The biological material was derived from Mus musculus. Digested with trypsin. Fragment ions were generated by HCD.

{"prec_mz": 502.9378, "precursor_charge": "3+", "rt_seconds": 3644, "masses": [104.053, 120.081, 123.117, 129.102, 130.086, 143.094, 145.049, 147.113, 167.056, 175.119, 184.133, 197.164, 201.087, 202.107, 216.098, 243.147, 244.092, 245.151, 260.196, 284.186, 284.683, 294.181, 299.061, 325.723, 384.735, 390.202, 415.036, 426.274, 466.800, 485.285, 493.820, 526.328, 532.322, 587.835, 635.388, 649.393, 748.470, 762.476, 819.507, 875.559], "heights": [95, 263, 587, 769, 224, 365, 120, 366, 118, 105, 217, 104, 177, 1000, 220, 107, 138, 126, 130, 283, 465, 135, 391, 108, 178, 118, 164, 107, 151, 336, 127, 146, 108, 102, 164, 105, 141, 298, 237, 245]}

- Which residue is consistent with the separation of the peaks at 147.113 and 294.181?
  The gap amounts to 147.068; the matching residue is phenylalanine (F) at residue mass 147.068.

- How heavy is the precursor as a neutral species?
  In daltons, 1505.792, from (m/z − 1.00728) × 3.

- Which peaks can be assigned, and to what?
  104.053 M immonium
120.081 F immonium
129.102 y1-H2O
130.086 y1-NH3
147.113 y1
216.098 a2
244.092 b2
294.181 y2
466.800 y8(2+)
532.322 y9(2+)
587.835 y10-H2O(2+)
635.388 y5
748.470 y6
819.507 y7

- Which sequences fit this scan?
  NEAEMLAINKVFK, 0.99

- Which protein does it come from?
  Pyrethroid hydrolase Ces2e (Ces2e, Q8BK48), residues 296 to 308.

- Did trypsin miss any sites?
  Cleavage was missed after K10, for a total of 1.